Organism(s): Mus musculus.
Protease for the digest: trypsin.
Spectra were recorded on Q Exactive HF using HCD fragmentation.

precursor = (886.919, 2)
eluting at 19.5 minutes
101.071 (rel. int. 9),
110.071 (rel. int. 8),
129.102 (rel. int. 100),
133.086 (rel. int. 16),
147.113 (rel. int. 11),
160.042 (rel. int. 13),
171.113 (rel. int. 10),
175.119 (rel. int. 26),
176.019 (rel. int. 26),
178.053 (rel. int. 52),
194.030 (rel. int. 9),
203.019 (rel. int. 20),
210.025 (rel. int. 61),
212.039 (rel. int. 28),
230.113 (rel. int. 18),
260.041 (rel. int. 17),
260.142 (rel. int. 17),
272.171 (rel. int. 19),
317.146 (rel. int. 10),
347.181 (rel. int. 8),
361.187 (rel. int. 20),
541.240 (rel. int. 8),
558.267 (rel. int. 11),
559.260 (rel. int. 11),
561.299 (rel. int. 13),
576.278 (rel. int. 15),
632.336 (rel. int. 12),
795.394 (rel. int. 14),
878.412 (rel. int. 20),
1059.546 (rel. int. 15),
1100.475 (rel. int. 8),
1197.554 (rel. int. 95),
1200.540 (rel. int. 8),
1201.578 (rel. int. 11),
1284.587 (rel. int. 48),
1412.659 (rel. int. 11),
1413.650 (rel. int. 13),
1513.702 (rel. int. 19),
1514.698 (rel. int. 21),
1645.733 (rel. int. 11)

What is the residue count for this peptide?
16 residues long.

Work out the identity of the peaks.
101.07 (imm Q), 175.12 (y1), 260.14 (b2), 317.15 (internal TQS), 361.19 (b3), 558.27 (b5-18), 559.26 (b5-17), 561.30 (y5), 576.28 (b5), 632.34 (y6), 795.39 (y7), 878.41 (p-17^2+), 1197.55 (y11), 1284.59 (y12), 1412.66 (b13), 1513.70 (y14), 1514.70 (y14 isotope)

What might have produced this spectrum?
KMTQSPSSMYASLGER - 99%